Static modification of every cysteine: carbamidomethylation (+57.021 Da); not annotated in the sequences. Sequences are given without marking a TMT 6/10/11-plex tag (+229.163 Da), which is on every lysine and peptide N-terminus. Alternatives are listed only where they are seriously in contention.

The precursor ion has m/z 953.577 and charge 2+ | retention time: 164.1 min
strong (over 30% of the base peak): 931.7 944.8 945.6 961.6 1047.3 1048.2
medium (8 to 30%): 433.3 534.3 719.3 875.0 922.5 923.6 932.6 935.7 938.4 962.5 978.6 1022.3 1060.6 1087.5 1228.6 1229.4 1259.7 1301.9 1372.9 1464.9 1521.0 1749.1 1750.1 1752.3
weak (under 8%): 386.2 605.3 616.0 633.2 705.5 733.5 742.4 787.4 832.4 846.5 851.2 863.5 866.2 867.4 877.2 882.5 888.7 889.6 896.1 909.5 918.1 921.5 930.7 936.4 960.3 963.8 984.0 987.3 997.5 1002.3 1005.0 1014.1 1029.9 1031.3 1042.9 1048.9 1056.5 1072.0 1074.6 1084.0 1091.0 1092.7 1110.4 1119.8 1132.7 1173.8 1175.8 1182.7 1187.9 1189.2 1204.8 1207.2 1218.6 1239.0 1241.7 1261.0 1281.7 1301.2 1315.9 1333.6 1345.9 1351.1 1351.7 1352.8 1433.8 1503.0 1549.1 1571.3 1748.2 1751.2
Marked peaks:
b1	386.2
y2	433.3
y3	534.3
y4	605.3
a4	705.5
y5	719.3
b4	733.5
y6	832.4
b5	846.5
prec-18(2+)	944.8
y7	945.6
b6	961.6
b6 iso1	962.5
b7-18	1056.5
y8	1060.6
b7	1074.6
y9	1173.8
b8	1187.9
b9	1301.9
b10	1372.9
y11	1433.8
y12	1521.0
Rank 1: RSFLLDLLNATGK [0.99]
Formula: C81[13C]8H150N20[15N]2O23; Backbone bonds with an ion: 10 of 12; Protein match: ATP-dependent RNA helicase DDX3X (DDX3X, O00571); Protein positions: 428-440; Protein's organism: Homo sapiens

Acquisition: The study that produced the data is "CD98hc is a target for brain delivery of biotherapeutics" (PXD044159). The sample under study is from Homo sapiens. Digestion protease: trypsin. Mass spectrometer Orbitrap Fusion, fragmentation CID. Fragment masses are of low resolution, good to about 0.5 m/z.